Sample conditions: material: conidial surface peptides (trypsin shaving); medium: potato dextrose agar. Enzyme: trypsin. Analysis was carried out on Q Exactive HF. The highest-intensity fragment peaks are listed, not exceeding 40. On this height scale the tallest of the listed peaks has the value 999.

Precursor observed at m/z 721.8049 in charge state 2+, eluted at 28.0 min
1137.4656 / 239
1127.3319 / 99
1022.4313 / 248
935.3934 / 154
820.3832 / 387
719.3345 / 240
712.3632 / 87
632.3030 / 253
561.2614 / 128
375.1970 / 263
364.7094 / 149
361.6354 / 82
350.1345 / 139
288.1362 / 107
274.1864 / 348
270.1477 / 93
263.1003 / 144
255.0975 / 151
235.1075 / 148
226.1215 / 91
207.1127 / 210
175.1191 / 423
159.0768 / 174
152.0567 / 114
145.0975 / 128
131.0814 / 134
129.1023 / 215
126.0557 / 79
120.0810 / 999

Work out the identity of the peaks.
mz,ion
120.0810,Imm-F
131.0814,a2
159.0768,b2
175.1191,y1
207.1127,internal SF-CO
235.1075,internal SF
263.1003,internal FD
288.1362,b3-H2O
350.1345,internal SFD
375.1970,y3
561.2614,y5
632.3030,y6
719.3345,y7
820.3832,y8
935.3934,y9
1022.4313,y10
1137.4656,y11

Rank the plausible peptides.
ASFDSDTSAADAER, probability 99%

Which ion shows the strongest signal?
The ion at m/z 120.0810 is Imm-F, corresponding to the immonium ion of phenylalanine.

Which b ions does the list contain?
b2.

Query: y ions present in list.
y1, y3, y5, y6, y7, y8, y9, y10 and y11.